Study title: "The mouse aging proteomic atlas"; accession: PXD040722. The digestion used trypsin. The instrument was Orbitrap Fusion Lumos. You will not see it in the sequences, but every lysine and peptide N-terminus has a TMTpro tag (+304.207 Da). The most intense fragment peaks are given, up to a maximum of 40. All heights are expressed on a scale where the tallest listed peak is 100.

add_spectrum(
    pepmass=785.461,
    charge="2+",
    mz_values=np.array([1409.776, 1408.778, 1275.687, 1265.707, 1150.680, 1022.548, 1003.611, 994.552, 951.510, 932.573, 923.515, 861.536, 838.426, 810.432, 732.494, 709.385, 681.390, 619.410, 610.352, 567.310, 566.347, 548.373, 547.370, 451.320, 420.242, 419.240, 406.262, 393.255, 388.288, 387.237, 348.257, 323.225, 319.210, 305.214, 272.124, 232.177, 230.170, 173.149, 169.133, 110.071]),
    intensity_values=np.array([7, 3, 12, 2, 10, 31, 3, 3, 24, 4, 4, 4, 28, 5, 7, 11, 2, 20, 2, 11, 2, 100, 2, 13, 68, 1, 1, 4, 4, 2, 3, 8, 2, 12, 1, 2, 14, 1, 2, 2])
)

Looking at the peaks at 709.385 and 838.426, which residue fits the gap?
Subtraction gives 129.041, which matches the residue mass of glutamate (E) (129.043).

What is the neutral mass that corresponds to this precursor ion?
1568.907 Da, calculated as (m/z − 1.00728) × 2.

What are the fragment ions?
272.124 internal-AAE, 305.214 intact tag, 420.242 b1, 451.320 y1, 548.373 y2, 567.310 b2, 610.352 a3, 619.410 y3, 681.390 a4, 709.385 b4, 732.494 y4, 810.432 a5, 838.426 b5, 861.536 y5, 923.515 a6, 932.573 y6, 951.510 b6, 994.552 a7, 1003.611 y7, 1022.548 b7, 1150.680 y8

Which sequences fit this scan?
#1 N[Deamidated]FAAELAPK 99%

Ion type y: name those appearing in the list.
y1, y2, y3, y4, y5, y6, y7 and y8.